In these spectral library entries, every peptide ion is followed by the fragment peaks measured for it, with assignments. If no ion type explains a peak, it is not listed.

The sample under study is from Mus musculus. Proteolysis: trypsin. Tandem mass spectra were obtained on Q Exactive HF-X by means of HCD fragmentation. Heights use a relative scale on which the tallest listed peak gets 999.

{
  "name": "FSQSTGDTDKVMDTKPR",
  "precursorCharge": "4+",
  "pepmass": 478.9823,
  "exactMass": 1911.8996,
  "data": [[175.119, 715, "y1"], [207.113, 661, "a2"], [251.161, 327, "y4(2+)"], [272.172, 925, "y2"], [501.315, 533, "y4"], [534.230, 999, "b10(2+)"], [545.288, 300, "y9(2+)"], [616.350, 387, "y5"], [681.833, 343, "y12(2+)"], [747.382, 622, "y6"], [846.449, 263, "y7"]]
}
Est. probability: 0.99